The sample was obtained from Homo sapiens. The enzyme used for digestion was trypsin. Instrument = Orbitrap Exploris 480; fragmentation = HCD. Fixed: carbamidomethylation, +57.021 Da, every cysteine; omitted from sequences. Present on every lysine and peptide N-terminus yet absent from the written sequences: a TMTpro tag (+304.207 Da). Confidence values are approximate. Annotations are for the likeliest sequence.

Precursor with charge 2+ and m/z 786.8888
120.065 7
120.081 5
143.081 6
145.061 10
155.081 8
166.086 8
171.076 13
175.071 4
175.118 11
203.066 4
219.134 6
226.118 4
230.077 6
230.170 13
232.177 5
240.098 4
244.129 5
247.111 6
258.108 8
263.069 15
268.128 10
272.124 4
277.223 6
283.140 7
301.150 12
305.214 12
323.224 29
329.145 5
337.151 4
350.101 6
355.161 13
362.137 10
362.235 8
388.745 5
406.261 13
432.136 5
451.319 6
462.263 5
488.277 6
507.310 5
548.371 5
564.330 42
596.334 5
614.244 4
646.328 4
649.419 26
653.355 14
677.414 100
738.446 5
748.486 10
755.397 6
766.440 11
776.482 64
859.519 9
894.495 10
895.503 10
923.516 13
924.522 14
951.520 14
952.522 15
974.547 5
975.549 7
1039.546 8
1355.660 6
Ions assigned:
120.065	y1
219.134	y2
406.261	b1
507.310	b2
564.330	b3
677.414	b4
776.482	b5
923.516	b6
859.519	b6-CH4SO
974.547	b7-CH4SO
649.419	a4
748.486	a5
230.077	internal-GDG
272.124	internal-DGV
329.145	internal-GDGV
350.101	internal-M(ox)DS
362.137	internal-VM(ox)D
305.214	whole tag
924.522	b6 isotope
Peptide candidates:
- TTGIVM(ox)DSGDGVT (high)
Mods: oxidation on M6; Elemental formula: C58[13C]7H110N14[15N]2O26S; Explained intensity: 49%; Backbone bonds with an ion: 8 of 12; Observed mass: 1571.763 Da